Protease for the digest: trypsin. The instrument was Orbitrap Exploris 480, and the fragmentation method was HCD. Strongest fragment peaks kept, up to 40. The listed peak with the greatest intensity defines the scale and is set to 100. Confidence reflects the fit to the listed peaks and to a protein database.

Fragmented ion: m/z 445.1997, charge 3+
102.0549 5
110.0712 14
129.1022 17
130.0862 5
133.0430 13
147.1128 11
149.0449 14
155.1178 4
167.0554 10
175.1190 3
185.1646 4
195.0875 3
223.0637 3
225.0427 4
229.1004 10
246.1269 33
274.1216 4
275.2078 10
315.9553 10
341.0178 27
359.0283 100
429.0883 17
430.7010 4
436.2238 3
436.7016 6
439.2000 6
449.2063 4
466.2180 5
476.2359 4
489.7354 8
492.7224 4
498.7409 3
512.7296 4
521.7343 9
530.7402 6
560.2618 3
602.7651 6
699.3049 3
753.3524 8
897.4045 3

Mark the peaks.
* 147.1128 = y1
* 275.2078 = y2
* 430.7010 = y7^2+
* 466.2180 = y8^2+
* 530.7402 = y9^2+
* 274.1216 = b2
* 129.1022 = y1-H2O
* 130.0862 = y1-NH3
* 498.7409 = y9-CH4SO^2+
* 521.7343 = y9-H2O^2+
* 133.0430 = a1
* 246.1269 = a2
* 439.2000 = precursor-H2O^3+
* 102.0549 = Imm-E
* 110.0712 = Imm-H

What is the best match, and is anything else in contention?
C(+57.02)LEAAM(+15.99)DHDKK - secure

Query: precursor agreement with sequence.
The calculated m/z equals 445.2007; accordingly, the error equals -2.2 ppm.

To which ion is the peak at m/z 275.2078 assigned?
Peak at m/z 275.2078, assigned y2: the last 2 residues (KK), charge 1+.

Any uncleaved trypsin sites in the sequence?
Number missed: 1, directly after K10.

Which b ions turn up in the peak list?
b2.